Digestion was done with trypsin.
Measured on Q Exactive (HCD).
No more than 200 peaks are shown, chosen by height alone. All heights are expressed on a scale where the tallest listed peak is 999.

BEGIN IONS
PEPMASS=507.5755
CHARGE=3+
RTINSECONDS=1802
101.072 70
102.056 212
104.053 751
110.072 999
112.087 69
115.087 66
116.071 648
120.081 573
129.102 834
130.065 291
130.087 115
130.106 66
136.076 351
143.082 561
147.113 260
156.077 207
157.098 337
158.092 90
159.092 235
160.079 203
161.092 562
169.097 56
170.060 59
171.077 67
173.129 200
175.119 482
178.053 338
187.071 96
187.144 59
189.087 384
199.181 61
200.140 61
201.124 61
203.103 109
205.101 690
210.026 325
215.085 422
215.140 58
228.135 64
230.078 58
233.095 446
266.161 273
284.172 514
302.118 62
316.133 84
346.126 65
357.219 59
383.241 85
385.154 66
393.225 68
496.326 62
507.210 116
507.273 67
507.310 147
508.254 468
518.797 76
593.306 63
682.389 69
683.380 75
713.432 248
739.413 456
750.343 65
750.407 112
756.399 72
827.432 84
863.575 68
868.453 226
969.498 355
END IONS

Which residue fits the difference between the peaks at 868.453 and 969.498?
Peak-to-peak difference 101.045; matches threonine (T), residue mass 101.048.

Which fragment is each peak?
110.072,Imm-H
129.102,y1-H2O+
104.053,Imm-M
161.092,a2+
284.172,y2+
739.413,y7+
189.087,b2+
969.498,y9+
266.161,y2-H2O+
147.113,y1+
868.453,y8+
102.056,Imm-E
130.087,y1-NH3+
383.241,y3+
682.389,y6+
171.077,b2-H2O+
130.106,y1-H2O+ 13C
302.118,b3-H2O+
496.326,y4+

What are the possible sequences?
STMTMTEGGELVHK
Estimated confidence: confident, 99%

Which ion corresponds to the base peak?
The ion Imm-H gives the peak at m/z 110.072; it corresponds to the immonium ion of histidine.